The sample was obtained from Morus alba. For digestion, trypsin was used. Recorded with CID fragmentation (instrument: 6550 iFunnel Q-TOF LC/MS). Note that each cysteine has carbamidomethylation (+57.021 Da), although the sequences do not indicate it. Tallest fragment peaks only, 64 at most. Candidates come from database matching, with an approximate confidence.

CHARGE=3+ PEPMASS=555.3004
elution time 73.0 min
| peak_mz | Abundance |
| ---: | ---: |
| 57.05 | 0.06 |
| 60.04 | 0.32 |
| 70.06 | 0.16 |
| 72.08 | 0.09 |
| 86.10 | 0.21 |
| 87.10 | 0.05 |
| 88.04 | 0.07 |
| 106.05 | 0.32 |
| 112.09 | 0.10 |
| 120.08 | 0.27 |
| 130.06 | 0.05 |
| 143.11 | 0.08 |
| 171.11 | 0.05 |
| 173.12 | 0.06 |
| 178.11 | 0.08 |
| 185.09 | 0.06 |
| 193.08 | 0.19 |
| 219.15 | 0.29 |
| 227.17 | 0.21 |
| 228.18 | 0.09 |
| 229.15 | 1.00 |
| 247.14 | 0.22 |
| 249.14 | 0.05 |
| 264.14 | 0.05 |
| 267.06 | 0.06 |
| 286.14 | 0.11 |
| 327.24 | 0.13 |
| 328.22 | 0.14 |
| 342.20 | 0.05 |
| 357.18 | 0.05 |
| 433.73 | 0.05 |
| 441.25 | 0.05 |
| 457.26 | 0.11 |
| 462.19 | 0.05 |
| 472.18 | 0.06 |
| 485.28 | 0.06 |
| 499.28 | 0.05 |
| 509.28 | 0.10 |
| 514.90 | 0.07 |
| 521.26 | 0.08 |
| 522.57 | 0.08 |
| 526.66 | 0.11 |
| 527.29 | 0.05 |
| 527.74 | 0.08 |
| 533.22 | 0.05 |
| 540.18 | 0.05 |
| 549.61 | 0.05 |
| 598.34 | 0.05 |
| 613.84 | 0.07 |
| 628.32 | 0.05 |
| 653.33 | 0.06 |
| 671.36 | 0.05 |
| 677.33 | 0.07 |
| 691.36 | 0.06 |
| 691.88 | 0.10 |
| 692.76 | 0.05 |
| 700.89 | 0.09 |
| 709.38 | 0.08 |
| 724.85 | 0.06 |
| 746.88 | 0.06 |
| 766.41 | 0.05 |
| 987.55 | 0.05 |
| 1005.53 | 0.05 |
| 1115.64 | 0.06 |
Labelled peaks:
- immonium S, 60.04
- immonium P, 70.06
- immonium V, 72.08
- immonium L/I, 86.10
- immonium L/I isotope, 87.10
- y1-H2O, 88.04
- y1, 106.05
- immonium F, 120.08
- y2, 193.08
- a2, 219.15
- b2, 247.14
- int. PST, 286.14
- int. PSTA, 357.18
- b11-NH3++, 598.34
- b13-H2O++, 691.88
- b13++, 700.89
- y14++, 709.38
- b9, 987.55
- y10, 1005.53
- b10, 1115.64
ID: FVIDIANTLKPSTASS, strong
Calculated mass: 1662.8829 Da
Precursor mass error: -2.1 ppm
Explained intensity: 41%
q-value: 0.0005
From protein: mannitol dehydrogenase (L484_002334, W9R066)
Position in protein: 349-364
Neutral mass: 1662.879 Da